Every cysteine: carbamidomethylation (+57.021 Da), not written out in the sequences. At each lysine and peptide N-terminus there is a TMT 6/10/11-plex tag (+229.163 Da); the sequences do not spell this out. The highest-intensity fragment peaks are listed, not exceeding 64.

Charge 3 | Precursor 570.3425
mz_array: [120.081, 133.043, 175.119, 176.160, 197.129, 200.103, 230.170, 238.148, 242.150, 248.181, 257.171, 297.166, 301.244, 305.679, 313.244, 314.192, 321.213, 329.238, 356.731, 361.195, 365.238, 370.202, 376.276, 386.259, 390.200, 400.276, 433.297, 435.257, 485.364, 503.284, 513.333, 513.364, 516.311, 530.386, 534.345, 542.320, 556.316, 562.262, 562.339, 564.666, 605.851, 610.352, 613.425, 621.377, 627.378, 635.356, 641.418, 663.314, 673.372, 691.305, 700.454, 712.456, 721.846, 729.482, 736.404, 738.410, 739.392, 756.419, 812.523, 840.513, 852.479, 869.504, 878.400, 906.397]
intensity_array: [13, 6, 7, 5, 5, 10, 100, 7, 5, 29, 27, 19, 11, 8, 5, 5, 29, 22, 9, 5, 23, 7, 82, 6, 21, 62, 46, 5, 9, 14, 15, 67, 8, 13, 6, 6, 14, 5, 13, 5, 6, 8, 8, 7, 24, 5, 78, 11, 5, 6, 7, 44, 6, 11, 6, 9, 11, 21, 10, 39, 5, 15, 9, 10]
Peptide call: VALQAQIENHK
Conf.: 99%
Modifications: only the fixed ones; Chemical formula: C70[13C]8H131N19[15N]2O21; Monoisotopic mass: 1708.0037 Da; Precursor mass error: +1.1 ppm; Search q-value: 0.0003; Protein match: Nesprin-2 (SYNE2, Q8WXH0); Residues: 4770-4780; Neutral mass: 1708.006 Da
Peak identities: 200.103 = internal-QA | 230.170 = intact tag | 242.150 = internal-LQ | 257.171 = y2++ | 301.244 = a1 | 305.679 = y3-NH3++ | 314.192 = y3++ | 329.238 = b1 | 370.202 = y4-NH3++ | 376.276 = y1 | 400.276 = b2 | 435.257 = y5++ | 485.364 = a3 | 513.333 = y2 | 513.364 = b3 | 564.666 = precursor-NH3+++ | 610.352 = y3-NH3 | 613.425 = a4 | 627.378 = y3 | 641.418 = b4 | 712.456 = b5 | 738.410 = y4-H2O | 739.392 = y4-NH3 | 756.419 = y4 | 812.523 = a6 | 840.513 = b6 | 852.479 = y5-NH3 | 869.504 = y5

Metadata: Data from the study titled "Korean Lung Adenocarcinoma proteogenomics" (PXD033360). Source species: Homo sapiens. Enzymatic digestion was performed using trypsin. Run on Q Exactive, fragmented with HCD.